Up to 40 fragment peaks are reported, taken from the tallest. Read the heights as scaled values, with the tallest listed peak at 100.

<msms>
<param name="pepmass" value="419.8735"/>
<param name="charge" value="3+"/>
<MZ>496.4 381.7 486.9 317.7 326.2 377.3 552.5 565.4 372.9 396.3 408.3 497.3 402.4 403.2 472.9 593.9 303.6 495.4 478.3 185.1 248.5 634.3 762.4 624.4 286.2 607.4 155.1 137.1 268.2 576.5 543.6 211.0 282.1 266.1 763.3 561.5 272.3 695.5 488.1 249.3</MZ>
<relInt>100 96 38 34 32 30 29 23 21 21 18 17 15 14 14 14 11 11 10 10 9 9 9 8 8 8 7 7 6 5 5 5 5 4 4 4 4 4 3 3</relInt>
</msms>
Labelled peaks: 496.4: y4; 381.7: b7^2; 486.9: b9^2; 317.7: b6^2; 377.3: y9^3; 552.5: b10^2; 565.4: y9^2; 372.9: b7-18^2; 396.3: y10^3; 497.3: y4 M+1; 593.9: y10^2; 634.3: b6; 762.4: b7; 624.4: y5; 286.2: y2; 607.4: y5-17; 155.1: y1; 137.1: y1-18; 268.2: y2-18; 282.1: b5^2; 266.1: b3; 763.3: b7 M+1; 695.5: y6
Suggested sequence: AGHHC(+57.02)AQPLMK(+8.01) [99%]
PTMs: carbamidomethylation on C5 and a heavy SILAC label on K11
Formula: C46[13C]6H84N16[15N]2O14S2
Mass error: -0.9 ppm
Share of listed intensity explained: 74%
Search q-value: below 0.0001
From protein: Probable cysteine desulfurase (csd, P63518)
Taxon: Staphylococcus aureus
Precursor neutral mass: 1256.599 Da
Order taken from the database: H4-C5, P8-L9

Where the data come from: Organism: Staphylococcus aureus subsp. aureus str. Newman. The sample: strain: Newman; material: cells; medium: chemically defined medium without methionine; treatment: methionine addition after methionine deprivation; dose: 10 mM methionine. Enzyme used for proteolysis: trypsin. MS2 resolution: low (0.5 m/z tolerance).